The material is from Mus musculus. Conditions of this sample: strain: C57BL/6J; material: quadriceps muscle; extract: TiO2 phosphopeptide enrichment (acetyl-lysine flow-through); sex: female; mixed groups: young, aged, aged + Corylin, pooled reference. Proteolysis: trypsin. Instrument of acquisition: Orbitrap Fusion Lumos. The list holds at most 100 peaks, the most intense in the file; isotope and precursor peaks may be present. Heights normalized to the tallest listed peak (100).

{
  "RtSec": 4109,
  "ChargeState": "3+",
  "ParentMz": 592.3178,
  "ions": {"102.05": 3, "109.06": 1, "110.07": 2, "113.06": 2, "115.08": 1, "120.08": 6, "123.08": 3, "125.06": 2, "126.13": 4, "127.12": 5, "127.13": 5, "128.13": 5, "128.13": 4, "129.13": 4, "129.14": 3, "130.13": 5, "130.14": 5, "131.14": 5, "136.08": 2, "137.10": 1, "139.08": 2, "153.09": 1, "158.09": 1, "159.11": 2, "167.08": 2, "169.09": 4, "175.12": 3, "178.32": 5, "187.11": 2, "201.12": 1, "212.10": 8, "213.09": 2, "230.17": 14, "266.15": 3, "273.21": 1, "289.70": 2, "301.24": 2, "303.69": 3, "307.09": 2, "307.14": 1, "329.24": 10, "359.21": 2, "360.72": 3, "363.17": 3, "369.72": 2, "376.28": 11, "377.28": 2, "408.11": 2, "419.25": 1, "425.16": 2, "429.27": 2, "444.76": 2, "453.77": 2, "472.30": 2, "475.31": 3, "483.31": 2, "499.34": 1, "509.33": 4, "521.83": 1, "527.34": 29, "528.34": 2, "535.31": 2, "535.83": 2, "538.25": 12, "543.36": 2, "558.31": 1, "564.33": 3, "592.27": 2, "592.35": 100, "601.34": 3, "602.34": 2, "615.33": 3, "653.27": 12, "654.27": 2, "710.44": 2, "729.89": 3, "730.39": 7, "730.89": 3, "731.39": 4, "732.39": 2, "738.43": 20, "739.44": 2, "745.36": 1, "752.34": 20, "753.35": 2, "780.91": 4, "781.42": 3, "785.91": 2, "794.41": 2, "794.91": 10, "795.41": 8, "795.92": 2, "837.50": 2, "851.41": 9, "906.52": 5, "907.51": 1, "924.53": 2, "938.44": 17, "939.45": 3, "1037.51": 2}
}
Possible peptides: {"(tmt)-VPTPNVSVVDLTC(mmts)R": 0.99}
Molecular formula: C73[13C]4H132N19[15N]O23S2; Monoisotopic mass: 1773.9320 Da; Error: -0.3 ppm; Explained intensity: 48%; Bond coverage: 10 of 13; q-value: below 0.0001; Observed mass: 1773.932 Da
Explained peaks: 175.12: y1 +R; 425.16: y3 +TC(mmts); 213.09: y3++; 538.25: y4 +L; 653.27: y5 +D; 752.34: y6 +V; 851.41: y7 +V; 938.44: y8 +S; 1037.51: y9 +V; 329.24: b1 +(tmt)-V; 527.34: b3 +PT; 738.43: b5 +PN; 837.50: b6 +V; 924.53: b7 +S; 158.09: y1-NH3; 307.09: y2-NH3; 509.33: b3-H2O; 906.52: b7-H2O; 907.51: b7-NH3; 301.24: a1; 499.34: a3; 710.44: a5; 159.11: internal VS-CO; 187.11: internal VS; 212.10: internal PN; 230.17: cleaved tag; 126.13: reporter; 127.12: reporter; 127.13: reporter; 128.13: reporter; 128.13: reporter; 129.13: reporter; 129.14: reporter; 130.13: reporter; 130.14: reporter; 131.14: reporter; 528.34: b3 M+1; 654.27: y5 M+1; 739.44: b5 M+1; 753.35: y6 M+1; 939.45: y8 M+1